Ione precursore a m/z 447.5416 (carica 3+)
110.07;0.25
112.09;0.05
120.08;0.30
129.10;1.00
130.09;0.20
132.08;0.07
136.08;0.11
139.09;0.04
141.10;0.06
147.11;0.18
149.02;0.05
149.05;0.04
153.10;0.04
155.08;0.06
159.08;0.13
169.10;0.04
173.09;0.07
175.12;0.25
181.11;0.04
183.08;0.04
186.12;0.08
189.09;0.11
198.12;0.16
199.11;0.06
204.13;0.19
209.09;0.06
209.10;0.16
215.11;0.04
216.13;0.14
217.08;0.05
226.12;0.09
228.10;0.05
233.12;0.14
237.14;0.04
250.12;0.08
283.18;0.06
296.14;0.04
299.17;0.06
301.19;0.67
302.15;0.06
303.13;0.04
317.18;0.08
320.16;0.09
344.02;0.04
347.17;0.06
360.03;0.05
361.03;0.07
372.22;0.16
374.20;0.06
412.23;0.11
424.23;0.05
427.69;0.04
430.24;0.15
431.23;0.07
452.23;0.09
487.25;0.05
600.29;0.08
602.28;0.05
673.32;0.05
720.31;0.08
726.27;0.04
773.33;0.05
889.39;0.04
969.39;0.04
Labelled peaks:
y1-H2O 129.10
y3 301.19
imm H 110.07
y1-NH3 130.09
y2 204.13
y1 147.11
y4 372.22
a2 216.13
b4 452.23
b2-H2O 226.12
y2-H2O 186.12
y3-H2O 283.18
a4 424.23
y7 673.32
y5 487.25
y6 602.28
b9 969.39
AHS internal 296.14
b8++ 427.69
y9 889.39
Ranked matches:
  DKAHSEADDAPGK, 0.99
Calculated mass: 1339.6004 Da | Precursor error: +1.9 ppm | Intensity explained: 49% | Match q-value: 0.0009 | From protein: EGF domain-specific O-linked N-acetylglucosamine transferase (Eogt, Q8BYW9) | Organism: Mus musculus | Precursor neutral mass: 1339.603 Da | Order not fixed by the main ion series: D1-H4, S5-E6

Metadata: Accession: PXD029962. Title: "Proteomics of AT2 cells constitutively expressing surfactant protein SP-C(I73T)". The sample analysed here came from Mus musculus. The sample: strain: C57BL/6J; material: isolated lung alveolar type 2 cells; genotype: wild type (WT/CreERT). Protein digestion was performed with trypsin. Instrument: Q Exactive HF (fragmentation by HCD).